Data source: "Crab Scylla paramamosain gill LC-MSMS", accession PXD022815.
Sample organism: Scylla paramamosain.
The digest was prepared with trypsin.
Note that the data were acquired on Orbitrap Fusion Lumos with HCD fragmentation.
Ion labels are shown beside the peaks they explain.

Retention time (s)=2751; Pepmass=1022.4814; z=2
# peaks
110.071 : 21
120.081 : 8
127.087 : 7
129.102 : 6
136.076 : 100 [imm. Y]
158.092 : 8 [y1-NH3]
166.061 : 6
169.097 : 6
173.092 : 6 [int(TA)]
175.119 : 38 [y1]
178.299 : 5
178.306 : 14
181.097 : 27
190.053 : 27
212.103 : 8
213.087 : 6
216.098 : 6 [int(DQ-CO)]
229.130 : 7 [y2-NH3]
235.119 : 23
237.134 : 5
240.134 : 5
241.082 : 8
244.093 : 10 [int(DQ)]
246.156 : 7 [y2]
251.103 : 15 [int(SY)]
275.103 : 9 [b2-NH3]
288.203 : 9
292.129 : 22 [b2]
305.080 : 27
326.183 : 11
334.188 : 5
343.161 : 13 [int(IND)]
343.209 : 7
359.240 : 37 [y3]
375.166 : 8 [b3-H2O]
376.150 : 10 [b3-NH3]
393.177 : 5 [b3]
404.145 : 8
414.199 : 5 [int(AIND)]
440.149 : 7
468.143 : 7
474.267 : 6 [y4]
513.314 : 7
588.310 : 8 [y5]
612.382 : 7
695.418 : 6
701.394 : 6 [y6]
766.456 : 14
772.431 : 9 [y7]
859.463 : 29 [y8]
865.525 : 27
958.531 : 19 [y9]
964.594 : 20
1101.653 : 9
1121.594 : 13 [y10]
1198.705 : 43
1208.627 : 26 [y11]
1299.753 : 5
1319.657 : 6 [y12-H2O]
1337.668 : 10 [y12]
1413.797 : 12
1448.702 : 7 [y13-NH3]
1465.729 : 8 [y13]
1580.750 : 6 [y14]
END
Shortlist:
  YQTADQESYVSAINDLAR (0.99)
PTMs: none; Molecular formula: C87H134N24O33; Intensity explained: 53%; Backbone bonds with an ion: 16 of 17; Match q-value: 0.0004; Protein: BRO1 domain-containing protein (O3P69_010403, A0AAW0TT00); Residues: 32-49; Residues the ladder does not order: Y1-Q2